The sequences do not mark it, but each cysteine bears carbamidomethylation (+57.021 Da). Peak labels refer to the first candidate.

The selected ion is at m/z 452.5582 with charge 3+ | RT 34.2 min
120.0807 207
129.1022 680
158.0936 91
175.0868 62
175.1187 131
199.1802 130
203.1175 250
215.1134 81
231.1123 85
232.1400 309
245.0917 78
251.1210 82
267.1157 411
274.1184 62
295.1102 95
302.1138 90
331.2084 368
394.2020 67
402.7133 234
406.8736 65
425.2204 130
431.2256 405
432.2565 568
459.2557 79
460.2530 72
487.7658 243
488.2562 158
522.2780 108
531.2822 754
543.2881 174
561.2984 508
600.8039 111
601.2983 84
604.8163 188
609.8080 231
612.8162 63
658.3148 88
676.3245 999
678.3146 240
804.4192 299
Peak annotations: y1 +R at 175.12, y2 +G at 232.14, y3 +V at 331.21, y4 +T at 432.26, y5 +E at 561.30, y6 +D at 676.32, y7 +K at 804.42, y7(2+) at 402.71, y8(2+) +L at 459.26, y9(2+) +G at 487.77, y10(2+) +S at 531.28, y11(2+) +F at 604.82, b2 +M[Oxidation]F at 295.11, y1-NH3 at 158.09, y2-NH3 at 215.11, y5-H2O at 543.29, y6-H2O at 658.31, y7-NH3(2+) at 394.20, y10-H2O(2+) at 522.28, b2-CH4SO at 231.11, a2 at 267.12, precursor-CH4SO(3+) at 431.23, Imm-F at 120.08
Best match: M[Oxidation]FSGLKDETVGR [99%]
Mass error: -1.7 ppm | Backbone bonds with an ion: 11 of 11 | Species: Homo sapiens

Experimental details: Organism: Homo sapiens. Fragmentation = HCD.